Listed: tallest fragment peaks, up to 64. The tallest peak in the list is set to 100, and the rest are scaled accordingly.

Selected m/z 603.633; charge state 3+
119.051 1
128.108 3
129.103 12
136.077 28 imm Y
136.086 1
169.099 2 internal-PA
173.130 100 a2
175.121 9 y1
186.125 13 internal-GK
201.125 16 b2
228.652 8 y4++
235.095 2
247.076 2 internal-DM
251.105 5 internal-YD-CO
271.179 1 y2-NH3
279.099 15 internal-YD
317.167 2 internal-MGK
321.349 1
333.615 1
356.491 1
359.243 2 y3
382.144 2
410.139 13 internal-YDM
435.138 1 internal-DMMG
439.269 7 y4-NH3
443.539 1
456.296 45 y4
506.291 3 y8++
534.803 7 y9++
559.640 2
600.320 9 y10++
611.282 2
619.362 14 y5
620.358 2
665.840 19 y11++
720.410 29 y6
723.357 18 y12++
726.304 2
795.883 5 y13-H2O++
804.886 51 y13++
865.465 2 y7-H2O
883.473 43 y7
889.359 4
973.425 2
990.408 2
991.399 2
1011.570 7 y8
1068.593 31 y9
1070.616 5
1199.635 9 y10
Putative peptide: SIYDMMGKYTYPALR, high
Modified residues: none | Elemental formula: C82H125N19O23S2 | Source protein: A-type potassium channel modulatory protein KCNIP2 (KCNIP2, Q9NS61) | Location: 207-221 | Neutral mass: 1807.877 Da | Stretches of unproven order: S1-I2, A13-L14

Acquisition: Species: Homo sapiens. Peptides were generated by digestion with trypsin. MS/MS fragmentation: HCD.